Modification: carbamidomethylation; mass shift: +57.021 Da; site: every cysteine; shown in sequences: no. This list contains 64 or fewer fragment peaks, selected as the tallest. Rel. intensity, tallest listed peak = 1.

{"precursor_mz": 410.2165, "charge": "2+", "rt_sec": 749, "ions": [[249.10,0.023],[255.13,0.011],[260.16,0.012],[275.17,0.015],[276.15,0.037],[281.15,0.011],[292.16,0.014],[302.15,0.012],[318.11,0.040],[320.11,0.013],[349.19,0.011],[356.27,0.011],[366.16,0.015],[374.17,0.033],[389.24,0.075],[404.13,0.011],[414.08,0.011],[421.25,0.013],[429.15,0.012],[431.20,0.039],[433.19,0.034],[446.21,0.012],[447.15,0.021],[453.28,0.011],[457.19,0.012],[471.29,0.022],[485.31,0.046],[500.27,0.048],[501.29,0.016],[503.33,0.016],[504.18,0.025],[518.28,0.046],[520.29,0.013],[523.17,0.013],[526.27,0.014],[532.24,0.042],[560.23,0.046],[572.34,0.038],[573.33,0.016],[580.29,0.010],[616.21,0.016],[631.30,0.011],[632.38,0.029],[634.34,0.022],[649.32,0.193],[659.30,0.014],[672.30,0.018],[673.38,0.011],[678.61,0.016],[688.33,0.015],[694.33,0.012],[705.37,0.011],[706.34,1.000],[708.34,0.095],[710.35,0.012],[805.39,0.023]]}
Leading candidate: IGMELEK
Posterior probability: 95%
Calculated monoisotopic mass: 818.4208 Da | Matched intensity: 63% | Bonds covered: 4 of 6 | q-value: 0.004 | Peptide ends: one end was not made by the enzyme
Explained peaks: b3 at 302.15, int(GME) at 318.11, int(MEL) at 374.17, y3 at 389.24, b4 at 431.20, y4-H2O at 500.27, y4 at 518.28, b5-H2O at 526.27, y5-H2O at 631.30, y5 at 649.32, y6-H2O at 688.33, y6 at 706.34

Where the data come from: Enzymatic digestion was performed using trypsin. Analysis was carried out on timsTOF Pro.